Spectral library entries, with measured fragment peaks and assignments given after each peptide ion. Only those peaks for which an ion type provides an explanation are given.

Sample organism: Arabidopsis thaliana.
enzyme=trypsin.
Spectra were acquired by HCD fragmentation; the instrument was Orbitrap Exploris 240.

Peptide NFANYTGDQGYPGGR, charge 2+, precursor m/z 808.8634
112.087 11 R-NH3 immonium
120.081 34 F immonium
157.109 10 y1-H2O
158.092 15 y1-NH3
175.119 100 y1
234.124 46 a2
262.119 34 b2
305.160 20 a3
333.156 31 b3
386.217 56 y4
606.303 18 y6
734.357 15 y7
906.410 32 y9
1007.462 42 y10
1170.524 18 y11
1284.562 23 y12
1355.603 15 y13
Match probability: 95%

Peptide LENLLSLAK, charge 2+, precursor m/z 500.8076
129.103 100 y1-H2O
147.113 32 y1
200.140 25 y2-H2O
201.124 47 y2-NH3
215.140 78 a2
218.152 17 y2
243.135 40 b2
341.219 18 NLL internal
357.177 18 b3
418.269 23 y4
531.353 19 y5
758.479 50 y7
887.529 32 y8
Match probability: 99%